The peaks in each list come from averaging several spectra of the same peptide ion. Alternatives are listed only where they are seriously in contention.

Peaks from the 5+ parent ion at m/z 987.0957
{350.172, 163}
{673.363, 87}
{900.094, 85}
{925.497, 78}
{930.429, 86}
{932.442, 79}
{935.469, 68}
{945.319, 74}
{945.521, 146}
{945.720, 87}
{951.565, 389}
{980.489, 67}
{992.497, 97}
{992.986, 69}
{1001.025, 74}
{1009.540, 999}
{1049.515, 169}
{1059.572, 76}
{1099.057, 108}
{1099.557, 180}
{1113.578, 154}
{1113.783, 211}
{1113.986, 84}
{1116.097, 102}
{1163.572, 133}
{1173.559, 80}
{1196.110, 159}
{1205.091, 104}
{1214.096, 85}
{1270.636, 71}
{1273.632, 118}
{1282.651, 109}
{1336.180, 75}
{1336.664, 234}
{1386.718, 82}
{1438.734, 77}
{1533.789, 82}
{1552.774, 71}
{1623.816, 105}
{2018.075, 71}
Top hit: SKPPFPATSGAWGKPTC(+57.02)VNNVETLC(+57.02)N(+0.98)VPAILANGVEWYQNISKSK
Conf.: 80%
Alternative assignments: SKPPFPATSGAWGKPTC(+57.02)VN(+0.98)NVETLC(+57.02)NVPAILANGVEWYQNISKSK, probability 5%
From protein: NADH-quinone oxidoreductase subunit F (nuoF, P31979); Protein positions: 199-243; Protein's organism: Escherichia coli
Peaks accounted for, assuming the first:
{350.172, 163} (?)
{673.363, 87} (y18+++)
{900.094, 85} (?)
{925.497, 78} (y16++)
{930.429, 86} (?)
{932.442, 79} (?)
{935.469, 68} (b18++)
{945.319, 74} (?)
{945.521, 146} (?)
{945.720, 87} (?)
{951.565, 389} (?)
{980.489, 67} (?)
{992.497, 97} (b19++)
{992.986, 69} (b19++ isotope)
{1001.025, 74} (y18-NH3++)
{1009.540, 999} (y18++)
{1049.515, 169} (b20++)
{1059.572, 76} (?)
{1099.057, 108} (b21++)
{1099.557, 180} (b21++ isotope)
{1113.578, 154} (?)
{1113.783, 211} (?)
{1113.986, 84} (?)
{1116.097, 102} (?)
{1163.572, 133} (b22++)
{1173.559, 80} (?)
{1196.110, 159} (?)
{1205.091, 104} (b23-H2O++)
{1214.096, 85} (b23++)
{1270.636, 71} (b24++)
{1273.632, 118} (?)
{1282.651, 109} (y10)
{1336.180, 75} (?)
{1336.664, 234} (?)
{1386.718, 82} (?)
{1438.734, 77} (y12)
{1533.789, 82} (?)
{1552.774, 71} (y13)
{1623.816, 105} (y14)
{2018.075, 71} (y18)

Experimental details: organism=Escherichia coli. The method of fragmentation was HCD.